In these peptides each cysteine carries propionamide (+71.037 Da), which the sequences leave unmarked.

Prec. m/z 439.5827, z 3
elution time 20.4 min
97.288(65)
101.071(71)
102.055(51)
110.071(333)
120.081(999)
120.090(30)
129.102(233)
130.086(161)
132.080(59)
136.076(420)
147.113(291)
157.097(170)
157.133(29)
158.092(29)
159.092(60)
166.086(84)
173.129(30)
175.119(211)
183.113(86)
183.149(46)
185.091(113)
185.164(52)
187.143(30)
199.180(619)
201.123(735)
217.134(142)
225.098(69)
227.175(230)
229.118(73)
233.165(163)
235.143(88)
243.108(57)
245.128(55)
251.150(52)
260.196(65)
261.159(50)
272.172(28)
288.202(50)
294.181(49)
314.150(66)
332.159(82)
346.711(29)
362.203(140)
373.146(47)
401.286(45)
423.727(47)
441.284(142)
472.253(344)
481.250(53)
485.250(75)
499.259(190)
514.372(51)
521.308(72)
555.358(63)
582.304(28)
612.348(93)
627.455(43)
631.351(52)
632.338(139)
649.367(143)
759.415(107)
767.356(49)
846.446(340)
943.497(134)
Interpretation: ILFPSFIHSQK
Reliability: tentative, 50%
Competing matches: LLFPSFIHSQK [tentative, 50%]
I/L variants: identical fragment masses.
Precursor neutral mass: 1315.726 Da
Annotated peaks for the first candidate:
147.11	y1
362.20	y3
499.26	y4
612.35	y5
759.42	y6
846.45	y7
423.73	y7++
943.50	y8
472.25	y8++
227.18	b2
129.10	y1-H2O
130.09	y1-NH3
481.25	y4-H2O
199.18	a2
157.10	int(PS-CO)
185.09	int(PS)
217.13	int(FP-CO)
225.10	int(HS)
233.17	int(LF-CO)
245.13	int(FP)
251.15	int(IH)
261.16	int(LF)
314.15	int(FPS-H2O)
332.16	int(FPS)
485.25	int(SFIH)
582.30	int(PSFIH)
101.07	immonium Q
110.07	immonium H
120.08	immonium F

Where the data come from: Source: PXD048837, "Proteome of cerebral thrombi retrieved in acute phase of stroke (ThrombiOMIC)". Taxon: Homo sapiens. Sample conditions: material: cerebral thrombus; clinical group: acute ischemic stroke with large vessel occlusion; treatment: mechanical thrombectomy; extract: gel portion 130-40 kDa, in-gel tryptic digest. Peptides were generated by digestion with trypsin. Instrument = Q Exactive; fragmentation = HCD.